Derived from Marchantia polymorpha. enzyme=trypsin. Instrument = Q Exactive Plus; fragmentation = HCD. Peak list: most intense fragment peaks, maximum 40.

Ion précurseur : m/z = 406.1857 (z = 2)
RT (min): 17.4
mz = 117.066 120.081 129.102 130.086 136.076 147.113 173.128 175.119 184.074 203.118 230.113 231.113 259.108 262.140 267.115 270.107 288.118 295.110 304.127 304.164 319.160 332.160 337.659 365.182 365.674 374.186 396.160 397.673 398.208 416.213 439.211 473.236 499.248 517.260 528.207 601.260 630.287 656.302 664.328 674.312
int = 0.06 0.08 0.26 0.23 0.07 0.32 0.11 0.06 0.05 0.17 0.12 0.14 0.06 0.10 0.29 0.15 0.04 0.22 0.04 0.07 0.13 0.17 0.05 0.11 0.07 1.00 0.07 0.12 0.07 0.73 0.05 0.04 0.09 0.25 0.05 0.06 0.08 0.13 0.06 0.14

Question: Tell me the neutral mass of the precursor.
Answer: The value is 810.357 Da, the product of (m/z − 1.00728) and 2.

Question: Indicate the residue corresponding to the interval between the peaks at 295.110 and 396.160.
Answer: Measured gap 101.050 versus residue mass 101.048: a match to threonine (T).

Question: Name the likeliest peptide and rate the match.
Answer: M[+15.9949]FTPGDK
Est. probability: 99%

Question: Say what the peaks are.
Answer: 120.081 F immonium; 129.102 y1-H2O; 130.086 y1-NH3; 147.113 y1; 231.113 b2-CH4SO; 262.140 y2; 267.115 a2; 270.107 internal-PGD; 295.110 b2; 319.160 y3; 332.160 b3-CH4SO; 374.186 prec-CH4SO(2+); 396.160 b3; 397.673 prec-NH3(2+); 416.213 y4; 499.248 y5-H2O; 517.260 y5; 601.260 b6-CH4SO; 664.328 y6

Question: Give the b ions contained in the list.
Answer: b2 and b3.

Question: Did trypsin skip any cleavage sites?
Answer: The peptide contains none.

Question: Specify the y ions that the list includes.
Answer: y1, y2, y3, y4, y5 and y6.